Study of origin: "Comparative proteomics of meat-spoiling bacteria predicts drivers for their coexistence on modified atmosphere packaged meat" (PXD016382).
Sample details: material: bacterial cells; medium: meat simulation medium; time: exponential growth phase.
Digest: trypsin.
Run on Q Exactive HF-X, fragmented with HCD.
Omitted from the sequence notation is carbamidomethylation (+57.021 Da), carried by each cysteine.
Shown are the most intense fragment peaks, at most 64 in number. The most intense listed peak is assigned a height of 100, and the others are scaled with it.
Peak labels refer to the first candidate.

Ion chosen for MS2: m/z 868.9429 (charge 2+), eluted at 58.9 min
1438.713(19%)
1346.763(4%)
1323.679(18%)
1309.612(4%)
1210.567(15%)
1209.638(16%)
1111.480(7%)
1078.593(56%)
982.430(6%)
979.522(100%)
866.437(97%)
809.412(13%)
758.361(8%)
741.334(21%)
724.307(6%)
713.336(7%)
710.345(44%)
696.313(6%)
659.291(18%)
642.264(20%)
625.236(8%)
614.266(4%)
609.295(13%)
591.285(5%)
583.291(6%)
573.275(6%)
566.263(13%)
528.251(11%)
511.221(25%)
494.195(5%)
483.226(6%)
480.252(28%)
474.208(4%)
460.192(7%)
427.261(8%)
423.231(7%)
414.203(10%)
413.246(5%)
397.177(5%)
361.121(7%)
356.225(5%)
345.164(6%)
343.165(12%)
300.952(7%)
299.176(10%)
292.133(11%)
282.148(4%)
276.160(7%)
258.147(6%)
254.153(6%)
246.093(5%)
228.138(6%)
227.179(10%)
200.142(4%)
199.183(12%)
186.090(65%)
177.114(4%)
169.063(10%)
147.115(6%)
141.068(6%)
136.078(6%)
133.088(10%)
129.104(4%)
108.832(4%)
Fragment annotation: y1-H2O (129.104) | y1 (147.115) | b2-NH3 (169.063) | b2 (186.090) | internal NL-CO (200.142) | internal NL (228.138) | internal NM (246.093) | y2-H2O (258.147) | y2 (276.160) | b3-NH3 (282.148) | b3 (299.176) | internal NLN[+0.9840] (343.165) | internal NMV (345.164) | internal N[+0.9840]NM (361.121) | b4-NH3 (397.177) | b4 (414.203) | y3 (423.231) | internal N[+0.9840]NMV (460.192) | internal LN[+0.9840]NM (474.208) | y4 (480.252) | b5-NH3 (511.221) | b5 (528.251) | y5-H2O (591.285) | y5 (609.295) | b6-NH3 (642.264) | b6 (659.291) | y6 (710.345) | b7-NH3 (741.334) | b7 (758.361) | y7 (809.412) | y8 (866.437) | y9 (979.522) | y10 (1078.593) | y11 (1209.638) | y12 (1323.679) | y13 (1438.713)
Best hit: ANLN[+0.9840]NMVIGVTEGFEK (99%)
Theoretical neutral mass: 1735.8451 Da; Bonds covered: 14 of 15; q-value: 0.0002; Observed mass: 1735.871 Da; Residues the ladder does not order: A1-N2